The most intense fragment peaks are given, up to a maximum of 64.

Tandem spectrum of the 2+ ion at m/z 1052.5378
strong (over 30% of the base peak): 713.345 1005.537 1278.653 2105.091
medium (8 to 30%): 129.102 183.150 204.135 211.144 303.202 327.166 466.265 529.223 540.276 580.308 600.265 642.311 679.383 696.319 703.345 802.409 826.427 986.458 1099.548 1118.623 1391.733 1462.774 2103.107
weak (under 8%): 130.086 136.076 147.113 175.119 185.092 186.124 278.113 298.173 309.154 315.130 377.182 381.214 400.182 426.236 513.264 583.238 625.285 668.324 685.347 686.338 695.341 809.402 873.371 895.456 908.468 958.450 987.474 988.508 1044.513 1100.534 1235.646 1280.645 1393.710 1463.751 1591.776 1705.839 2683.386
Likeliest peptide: LPSTNEAIC[Carbamidomethyl]IPTQVNYVGK
Reliability: 0.99
Could also be: none
Chemical formula: C92H150N24O30S
Error: -2.8 ppm
Share of listed intensity explained: 78%
Bonds covered: 16 of 18
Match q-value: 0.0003
Order not shown by the fragments: L1-P2, T12-Q13
Ions assigned:
  129.102 y1-18
  130.086 y1-17
  136.076 imm Y
  147.113 y1
  183.150 a2
  185.092 int. PS
  186.124 y2-18
  204.135 y2
  211.144 b2
  278.113 int. NY
  298.173 b3
  303.202 y3
  309.154 int. PTQ-18
  315.130 int. NEA
  327.166 int. PTQ
  377.182 int. VNY
  381.214 b4-18
  400.182 int. PSTN
  426.236 int. PTQV
  466.265 y4
  513.264 b5
  529.223 int. PSTNE
  540.276 int. PTQVN
  580.308 y5
  600.265 int. PSTNEA
  625.285 b6-17
  642.311 b6
  679.383 y6
  685.347 a7
  695.341 b7-18
  696.319 b7-17
  713.345 b7
  809.402 b8-17
  826.427 b8
  895.456 y16-17^2
  908.468 y8
  986.458 b9
  987.474 y18-17^2
  988.508 y9-17
  1005.537 y9
  1099.548 b10
  1118.623 y10
  1278.653 y11
  1391.733 y12
  1462.774 y13
  1705.839 y15

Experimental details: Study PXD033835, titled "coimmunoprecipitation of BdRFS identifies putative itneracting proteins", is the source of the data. The sample derives from Brachypodium distachyon. Sample details: material: leaf; health: healthy; extract: co-immunoprecipitation eluate, in-gel trypsin digest. Enzyme: trypsin. Spectra from Q Exactive HF. The software merged each recognised isotope cluster into one peak at charge 1.